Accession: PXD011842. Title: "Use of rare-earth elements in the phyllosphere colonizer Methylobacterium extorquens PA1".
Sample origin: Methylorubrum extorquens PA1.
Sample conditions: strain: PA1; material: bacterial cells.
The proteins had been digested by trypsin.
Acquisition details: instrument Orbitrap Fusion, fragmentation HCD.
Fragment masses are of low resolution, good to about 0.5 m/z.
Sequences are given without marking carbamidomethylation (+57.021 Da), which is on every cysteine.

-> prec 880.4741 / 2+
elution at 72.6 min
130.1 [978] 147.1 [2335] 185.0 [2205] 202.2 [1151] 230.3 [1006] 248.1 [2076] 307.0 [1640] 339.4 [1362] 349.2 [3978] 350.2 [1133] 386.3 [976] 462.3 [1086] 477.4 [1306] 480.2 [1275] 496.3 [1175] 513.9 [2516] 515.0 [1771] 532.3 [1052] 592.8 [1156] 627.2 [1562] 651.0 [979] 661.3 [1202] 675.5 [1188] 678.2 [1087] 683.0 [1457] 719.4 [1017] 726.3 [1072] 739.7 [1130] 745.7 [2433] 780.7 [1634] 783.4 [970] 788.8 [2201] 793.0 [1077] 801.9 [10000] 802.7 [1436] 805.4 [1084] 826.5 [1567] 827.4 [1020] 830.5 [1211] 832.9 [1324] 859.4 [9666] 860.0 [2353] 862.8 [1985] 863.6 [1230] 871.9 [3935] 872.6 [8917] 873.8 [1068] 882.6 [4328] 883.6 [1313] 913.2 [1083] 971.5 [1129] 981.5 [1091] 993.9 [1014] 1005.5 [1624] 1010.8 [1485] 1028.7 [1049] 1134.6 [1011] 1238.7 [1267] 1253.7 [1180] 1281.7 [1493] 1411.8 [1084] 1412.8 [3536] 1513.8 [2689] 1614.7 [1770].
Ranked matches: {"(+43.01)-DLNQLVRPSTIMTTK": "favoured"}
Peak labels:
130.1 [978][y1-NH3] 147.1 [2335][y1] 185.0 [2205][unassigned] 202.2 [1151][unassigned] 230.3 [1006][unassigned] 248.1 [2076][y2] 307.0 [1640][unassigned] 339.4 [1362][unassigned] 349.2 [3978][y3] 350.2 [1133][y3 M+1] 386.3 [976][b3] 462.3 [1086][y4-H2O] 477.4 [1306][unassigned] 480.2 [1275][y4] 496.3 [1175][b4-H2O] 513.9 [2516][unassigned] 515.0 [1771][unassigned] 532.3 [1052][unassigned] 592.8 [1156][unassigned] 627.2 [1562][b5] 651.0 [979][unassigned] 661.3 [1202][unassigned] 675.5 [1188][unassigned] 678.2 [1087][unassigned] 683.0 [1457][unassigned] 719.4 [1017][unassigned] 726.3 [1072][b6] 739.7 [1130][unassigned] 745.7 [2433][unassigned] 780.7 [1634][unassigned] 783.4 [970][unassigned] 788.8 [2201][unassigned] 793.0 [1077][unassigned] 801.9 [10000][y14 2+] 802.7 [1436][unassigned] 805.4 [1084][unassigned] 826.5 [1567][unassigned] 827.4 [1020][unassigned] 830.5 [1211][unassigned] 832.9 [1324][unassigned] 859.4 [9666][unassigned] 860.0 [2353][unassigned] 862.8 [1985][unassigned] 863.6 [1230][unassigned] 871.9 [3935][prec-H2O 2+] 872.6 [8917][unassigned] 873.8 [1068][unassigned] 882.6 [4328][b7] 883.6 [1313][b7 M+1] 913.2 [1083][unassigned] 971.5 [1129][unassigned] 981.5 [1091][unassigned] 993.9 [1014][unassigned] 1005.5 [1624][unassigned] 1010.8 [1485][unassigned] 1028.7 [1049][unassigned] 1134.6 [1011][unassigned] 1238.7 [1267][unassigned] 1253.7 [1180][unassigned] 1281.7 [1493][unassigned] 1411.8 [1084][b12] 1412.8 [3536][unassigned] 1513.8 [2689][unassigned] 1614.7 [1770][unassigned].